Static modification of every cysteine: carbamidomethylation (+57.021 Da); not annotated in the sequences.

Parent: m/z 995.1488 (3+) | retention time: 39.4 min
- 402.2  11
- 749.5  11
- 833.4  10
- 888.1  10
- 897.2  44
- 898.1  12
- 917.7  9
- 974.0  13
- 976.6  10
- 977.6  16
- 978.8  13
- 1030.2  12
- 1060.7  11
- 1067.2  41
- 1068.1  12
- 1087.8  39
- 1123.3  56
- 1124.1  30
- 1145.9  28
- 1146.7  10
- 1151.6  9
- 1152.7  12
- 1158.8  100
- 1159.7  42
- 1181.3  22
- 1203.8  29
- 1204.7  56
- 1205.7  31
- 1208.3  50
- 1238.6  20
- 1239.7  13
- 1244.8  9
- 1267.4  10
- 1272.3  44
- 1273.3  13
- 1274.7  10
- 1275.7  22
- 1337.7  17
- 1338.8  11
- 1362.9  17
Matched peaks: 1030.2 [y18++], 1087.8 [y19++], 1123.3 [y20++], 1158.8 [y21++], 1208.3 [y22++], 1272.3 [y24++]
Possible sequences:
1. LVDIGAVAADYTM(ox)VAILDSASNQHYSSR, very likely
Modifications: oxidation on M13
Precursor mass error: -4.9 ppm
Cleavages seen: 6 of 27
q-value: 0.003
Order not shown by the fragments: L1-I4, G5-A6, Y11-R28

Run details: The sample was sourced from Mycobacterium tuberculosis variant bovis BCG. Experimental condition: strain: BCG; material: membrane vesicles; extract: SDS-PAGE in-gel tryptic digest. Protein cleavage by trypsin. The mass spectrometer used for acquisition was LTQ Orbitrap Velos Pro. Fragment m/z values are accurate only to about 0.5.